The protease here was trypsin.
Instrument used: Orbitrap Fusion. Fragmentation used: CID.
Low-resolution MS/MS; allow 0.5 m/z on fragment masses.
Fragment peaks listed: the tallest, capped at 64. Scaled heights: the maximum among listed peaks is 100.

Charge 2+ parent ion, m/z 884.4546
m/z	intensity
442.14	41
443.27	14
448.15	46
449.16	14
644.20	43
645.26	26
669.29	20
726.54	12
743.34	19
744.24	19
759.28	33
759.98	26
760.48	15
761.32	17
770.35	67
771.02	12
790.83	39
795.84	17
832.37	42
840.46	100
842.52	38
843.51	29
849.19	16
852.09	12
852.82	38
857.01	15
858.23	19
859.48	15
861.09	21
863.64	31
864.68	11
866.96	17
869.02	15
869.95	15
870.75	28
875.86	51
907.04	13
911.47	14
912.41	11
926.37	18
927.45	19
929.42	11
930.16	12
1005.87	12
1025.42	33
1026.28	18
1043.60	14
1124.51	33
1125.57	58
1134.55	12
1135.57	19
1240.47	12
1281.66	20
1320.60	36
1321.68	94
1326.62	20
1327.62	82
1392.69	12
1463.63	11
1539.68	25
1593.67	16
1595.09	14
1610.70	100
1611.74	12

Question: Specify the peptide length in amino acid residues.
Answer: Residue count: 14.

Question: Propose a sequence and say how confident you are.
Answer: [TMT6plex]-PDSDVVSIYDAAMR
Est. probability: 99%

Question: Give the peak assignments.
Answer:
  442.14 b2
  443.27 b2 isotope
  448.15 y4
  449.16 y4 isotope
  644.20 b4
  743.34 b5
  842.52 b6
  911.47 b7-H2O
  926.37 y8
  929.42 b7
  1025.42 y9
  1026.28 y9 isotope
  1124.51 y10
  1320.60 b10
  1326.62 y12
  1593.67 b13

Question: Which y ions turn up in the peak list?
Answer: y4, y8, y9, y10 and y12.

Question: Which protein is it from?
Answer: Aconitate hydratase A (acnA, P25516), residues 743 to 756.

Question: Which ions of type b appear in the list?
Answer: b2, b4, b5, b6, b7, b10 and b13.